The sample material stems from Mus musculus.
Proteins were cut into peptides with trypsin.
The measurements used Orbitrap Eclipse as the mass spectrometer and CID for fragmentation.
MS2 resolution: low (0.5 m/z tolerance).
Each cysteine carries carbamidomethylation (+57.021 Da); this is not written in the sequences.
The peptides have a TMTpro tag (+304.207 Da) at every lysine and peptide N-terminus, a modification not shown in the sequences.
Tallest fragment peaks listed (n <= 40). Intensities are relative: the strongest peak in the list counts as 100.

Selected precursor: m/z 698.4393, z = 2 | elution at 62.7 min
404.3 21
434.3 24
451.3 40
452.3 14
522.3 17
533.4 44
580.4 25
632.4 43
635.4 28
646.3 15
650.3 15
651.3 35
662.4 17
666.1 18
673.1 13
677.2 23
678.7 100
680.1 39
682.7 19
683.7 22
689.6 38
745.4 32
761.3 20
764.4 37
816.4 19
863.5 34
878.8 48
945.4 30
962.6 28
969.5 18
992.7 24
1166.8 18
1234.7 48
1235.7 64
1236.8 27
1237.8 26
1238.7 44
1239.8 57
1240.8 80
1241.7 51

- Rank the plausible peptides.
  EVVLAEK (probable)

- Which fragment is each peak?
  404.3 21 n/a
434.3 24 b1
451.3 40 y1
452.3 14 y1 M+1
522.3 17 n/a
533.4 44 b2
580.4 25 y2
632.4 43 b3
635.4 28 n/a
646.3 15 n/a
650.3 15 n/a
651.3 35 y3
662.4 17 n/a
666.1 18 n/a
673.1 13 n/a
677.2 23 n/a
678.7 100 n/a
680.1 39 n/a
682.7 19 n/a
683.7 22 n/a
689.6 38 p-H2O++
745.4 32 b4
761.3 20 n/a
764.4 37 y4
816.4 19 b5
863.5 34 y5
878.8 48 n/a
945.4 30 b6
962.6 28 y6
969.5 18 n/a
992.7 24 n/a
1166.8 18 n/a
1234.7 48 n/a
1235.7 64 n/a
1236.8 27 n/a
1237.8 26 n/a
1238.7 44 n/a
1239.8 57 n/a
1240.8 80 n/a
1241.7 51 n/a

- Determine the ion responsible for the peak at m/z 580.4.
  Ion y2 is the peak at m/z 580.4: the last 2 residues (EK), charge 1+.

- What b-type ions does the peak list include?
  b1, b2, b3, b4, b5 and b6.

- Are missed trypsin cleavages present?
  Missed sites: 0.

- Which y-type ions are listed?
  y1, y2, y3, y4, y5 and y6.